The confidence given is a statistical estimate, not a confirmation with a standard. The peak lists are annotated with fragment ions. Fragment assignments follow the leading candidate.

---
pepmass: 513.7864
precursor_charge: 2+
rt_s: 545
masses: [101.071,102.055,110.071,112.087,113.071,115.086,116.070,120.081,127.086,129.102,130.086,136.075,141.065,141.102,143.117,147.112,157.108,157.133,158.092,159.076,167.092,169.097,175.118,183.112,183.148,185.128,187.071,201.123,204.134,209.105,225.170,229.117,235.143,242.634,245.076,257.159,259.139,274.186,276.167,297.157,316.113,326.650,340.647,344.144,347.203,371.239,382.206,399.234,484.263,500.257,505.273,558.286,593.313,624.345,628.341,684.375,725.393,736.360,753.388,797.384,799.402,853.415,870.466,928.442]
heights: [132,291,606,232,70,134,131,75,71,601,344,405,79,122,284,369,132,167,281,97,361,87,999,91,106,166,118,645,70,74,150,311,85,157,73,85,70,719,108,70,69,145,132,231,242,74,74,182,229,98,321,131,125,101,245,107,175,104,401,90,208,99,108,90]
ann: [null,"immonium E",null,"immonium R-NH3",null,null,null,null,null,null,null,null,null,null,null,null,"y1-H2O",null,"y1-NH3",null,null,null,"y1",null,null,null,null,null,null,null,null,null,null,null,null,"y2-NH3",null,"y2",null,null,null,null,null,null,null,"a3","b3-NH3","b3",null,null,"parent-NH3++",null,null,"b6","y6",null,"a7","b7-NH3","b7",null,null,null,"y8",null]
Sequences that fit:
1. RLEPAGEVR, probability 99%
Calculated monoisotopic mass: 1025.5618 Da; Mass error: -3.4 ppm; Explained intensity: 35%; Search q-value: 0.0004; Precursor neutral mass: 1025.558 Da; Stretches of unproven order: L2-E3, P4-G6

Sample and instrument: Enzymatic digestion was performed using trypsin. Instrument: Q Exactive HF (fragmentation by HCD).